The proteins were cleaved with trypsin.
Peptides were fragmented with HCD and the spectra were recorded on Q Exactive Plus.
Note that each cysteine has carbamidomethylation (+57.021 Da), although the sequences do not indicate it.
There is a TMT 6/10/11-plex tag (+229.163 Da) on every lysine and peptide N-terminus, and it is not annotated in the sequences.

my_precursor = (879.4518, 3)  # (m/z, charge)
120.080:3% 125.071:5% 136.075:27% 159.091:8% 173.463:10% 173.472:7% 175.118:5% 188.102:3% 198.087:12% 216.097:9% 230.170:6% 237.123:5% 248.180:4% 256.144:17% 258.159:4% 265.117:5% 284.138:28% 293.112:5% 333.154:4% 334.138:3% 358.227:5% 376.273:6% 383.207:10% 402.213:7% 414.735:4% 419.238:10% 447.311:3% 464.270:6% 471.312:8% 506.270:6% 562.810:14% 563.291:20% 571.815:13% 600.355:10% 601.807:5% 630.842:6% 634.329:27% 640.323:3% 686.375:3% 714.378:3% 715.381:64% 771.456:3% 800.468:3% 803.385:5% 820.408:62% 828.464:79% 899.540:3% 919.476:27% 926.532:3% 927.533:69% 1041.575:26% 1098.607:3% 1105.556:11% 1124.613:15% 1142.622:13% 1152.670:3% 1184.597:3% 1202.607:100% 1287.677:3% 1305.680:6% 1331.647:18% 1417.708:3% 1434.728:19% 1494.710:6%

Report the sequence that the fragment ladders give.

Precursor (3+) at m/z 879.4518: neutral mass 2635.334 Da.

In the y series, reading runs from the C-terminus and begins at water plus a proton (19.018):
y1 175.118: +156.100 = R
y3 419.238: +244.120 = maybe F + P, or L/I + M; order not shown
y4 506.270: +87.032 = S
y5 563.291: +57.021 = G
y6 634.329: +71.038 = A
y7 820.408: +186.079 = W
y8 919.476: +99.068 = V
y9 1105.556: +186.080 = W
y10 1202.607: +97.051 = P
y11 1331.647: +129.040 = E
y12 1494.710: +163.063 = Y
Beyond the last y ion, up to the whole peptide (MH+): 1141.63 = an open gap

For the b series, read from the N-terminus and start from a proton (1.007):
b1 358.227: +357.220 = Q with the terminal +229.16
b2 471.312: +113.085 = L/I
b3 600.355: +129.043 = E
b4 715.381: +115.026 = D
b5 828.464: +113.083 = L/I
b6 927.533: +99.069 = V
b7 1041.575: +114.042 = N
b8 1142.622: +101.047 = T
b9 1305.680: +163.058 = Y
b10 1434.728: +129.048 = E

Combined: QLEDLVNTYEPWVWAGS[244.120]R. These steps give only the mass of each gap. L is written for L/I.

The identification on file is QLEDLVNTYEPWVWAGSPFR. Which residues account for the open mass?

244.120: PF, 244.121 by calculation
Peptide mass: 2635.327 Da (calculated).

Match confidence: 99%
Fragment ions: 1202.607 -> y10, 828.464 -> b5, 927.533 -> b6, 715.381 -> b4, 820.408 -> y7, 284.138 -> internal PW, 634.329 -> y6, 136.075 -> Y immonium, 919.476 -> y8, 1041.575 -> b7, 563.291 -> y5, 1434.728 -> b10, 1331.647 -> y11, 256.144 -> internal PW-CO, 1124.613 -> b8-H2O, 1142.622 -> b8, 198.087 -> internal NT-H2O, 1105.556 -> y9, 383.207 -> internal PWV, 419.238 -> y3, 600.355 -> b3, 216.097 -> internal NT, 159.091 -> W immonium, 471.312 -> b2, 402.213 -> y3-NH3, 1305.680 -> b9, 1494.710 -> y12, 230.170 -> intact tag, 506.270 -> y4, 358.227 -> b1, 237.123 -> internal TY-CO, 601.807 -> y10^2+, 175.118 -> y1, 803.385 -> y7-NH3, 265.117 -> internal TY, 293.112 -> internal YE, 899.540 -> a6, 640.323 -> internal PWVWA, 1287.677 -> b9-H2O, 188.102 -> internal NT-CO, 800.468 -> a5, 120.080 -> F immonium, 1417.708 -> b10-NH3, 1184.597 -> y10-H2O